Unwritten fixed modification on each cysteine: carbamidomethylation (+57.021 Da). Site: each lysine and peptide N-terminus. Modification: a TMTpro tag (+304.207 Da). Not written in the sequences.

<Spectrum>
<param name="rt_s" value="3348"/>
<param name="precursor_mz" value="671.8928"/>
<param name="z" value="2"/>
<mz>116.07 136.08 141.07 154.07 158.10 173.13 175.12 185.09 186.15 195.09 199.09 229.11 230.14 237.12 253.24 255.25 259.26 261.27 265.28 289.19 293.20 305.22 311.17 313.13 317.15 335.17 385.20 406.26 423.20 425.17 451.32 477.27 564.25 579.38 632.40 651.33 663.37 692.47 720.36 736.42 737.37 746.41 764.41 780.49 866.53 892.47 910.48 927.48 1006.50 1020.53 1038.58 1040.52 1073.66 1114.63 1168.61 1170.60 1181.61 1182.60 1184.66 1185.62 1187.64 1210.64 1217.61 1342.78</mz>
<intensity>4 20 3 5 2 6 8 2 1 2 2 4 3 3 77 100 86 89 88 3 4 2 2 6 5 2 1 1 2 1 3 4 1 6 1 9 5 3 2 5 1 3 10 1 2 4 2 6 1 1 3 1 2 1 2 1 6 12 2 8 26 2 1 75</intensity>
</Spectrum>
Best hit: GDSSIQK (90%)
Matched intensity: 17% | Bond coverage: 4 of 6 | Measured neutral mass: 1341.771 Da
Ion assignments:
mz,ion
451.32,y1
579.38,y2
692.47,y3
866.53,y5
477.27,b2
651.33,b4
764.41,b5
892.47,b6
746.41,b5-H2O
736.42,a5
663.37,precursor-NH3^2
1342.78,precursor
305.22,whole tag

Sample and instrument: Species of origin: Cricetulus griseus. Protease used: trypsin. Instrument = timsTOF Pro.